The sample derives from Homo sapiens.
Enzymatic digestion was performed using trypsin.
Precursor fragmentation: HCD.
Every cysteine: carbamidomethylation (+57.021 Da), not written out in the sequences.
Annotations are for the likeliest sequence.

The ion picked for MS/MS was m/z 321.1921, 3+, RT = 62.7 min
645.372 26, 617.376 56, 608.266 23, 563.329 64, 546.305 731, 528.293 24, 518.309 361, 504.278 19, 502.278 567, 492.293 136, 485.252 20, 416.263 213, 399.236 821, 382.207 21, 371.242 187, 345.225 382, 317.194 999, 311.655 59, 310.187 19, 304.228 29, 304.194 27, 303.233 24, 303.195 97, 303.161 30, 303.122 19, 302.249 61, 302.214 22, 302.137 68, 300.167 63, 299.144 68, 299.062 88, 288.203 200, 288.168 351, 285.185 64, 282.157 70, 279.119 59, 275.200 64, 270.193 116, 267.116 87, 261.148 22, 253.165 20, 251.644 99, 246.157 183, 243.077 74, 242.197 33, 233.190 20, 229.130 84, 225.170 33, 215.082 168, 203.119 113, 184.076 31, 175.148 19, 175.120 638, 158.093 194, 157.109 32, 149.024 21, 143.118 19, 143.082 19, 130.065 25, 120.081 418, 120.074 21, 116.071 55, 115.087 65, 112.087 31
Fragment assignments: 317.194 [y3+]; 399.236 [b3+]; 546.305 [b4+]; 175.120 [y1+]; 120.081 [imm(F)]; 518.309 [a4+]; 416.263 [y4+]; 158.093 [y1-NH3+]; 371.242 [a3+]; 246.157 [y2+]; 270.193 [b2+]; 229.130 [y2-NH3+]; 115.087 [internal-AA-CO]; 563.329 [y5+]; 300.167 [y3-NH3+]; 617.376 [a5+]; 242.197 [a2+]; 157.109 [y1-H2O+]; 112.087 [imm(R-NH3)]; 645.372 [b5+]; 528.293 [b4-H2O+]; 382.207 [b3-NH3+]; 253.165 [b2-NH3+]; 143.082 [internal-AA]
Best match: RLEFVAAR
Match confidence: firm
Modifications: none | Chemical formula: C43H72N14O11 | Precursor mass error: +4.1 ppm | Matched intensity: 62% | Bonds covered: 6 of 7 | Species: Homo sapiens | Observed mass: 960.554 Da | Order not shown by the fragments: R1-L2